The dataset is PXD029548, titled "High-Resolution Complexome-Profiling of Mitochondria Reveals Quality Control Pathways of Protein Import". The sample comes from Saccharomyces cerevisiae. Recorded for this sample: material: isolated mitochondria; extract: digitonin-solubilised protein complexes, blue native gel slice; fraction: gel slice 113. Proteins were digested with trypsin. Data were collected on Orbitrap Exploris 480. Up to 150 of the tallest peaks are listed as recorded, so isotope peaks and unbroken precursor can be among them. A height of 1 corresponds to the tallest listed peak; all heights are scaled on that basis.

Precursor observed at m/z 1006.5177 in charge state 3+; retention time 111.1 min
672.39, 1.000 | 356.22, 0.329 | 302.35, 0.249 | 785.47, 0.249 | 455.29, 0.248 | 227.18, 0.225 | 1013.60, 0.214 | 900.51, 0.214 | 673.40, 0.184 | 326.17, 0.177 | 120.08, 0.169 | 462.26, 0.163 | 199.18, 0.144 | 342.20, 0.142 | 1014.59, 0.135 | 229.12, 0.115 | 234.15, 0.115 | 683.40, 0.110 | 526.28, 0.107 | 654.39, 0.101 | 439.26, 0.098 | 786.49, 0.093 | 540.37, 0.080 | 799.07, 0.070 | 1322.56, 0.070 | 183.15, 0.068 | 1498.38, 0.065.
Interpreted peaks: y2 +SK 234.15, y4 +DL 462.26, y6 +PI 672.39, y7 +I 785.47, y8 +D 900.51, y9 +L 1013.60, b2 +LL 227.18, b3 +E 356.22, b4 +V 455.29, b6 +LD 683.40, y6-H2O 654.39, a2 199.18, internal EV 229.12, internal LDP 326.17, internal LEV 342.20, internal LDIP 439.26, imm F 120.08, y6 isotope 673.40
Potential peptides:
#1 LLEVLDPEQNNSFLDNYLDIPIDLSK, probability 90%
Elemental formula: C136H213N31O46 | Calculated mass: 3016.5281 Da | Matched intensity: 81% | Backbone bonds with an ion: 10 of 25 | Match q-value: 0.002 | Species: Saccharomyces cerevisiae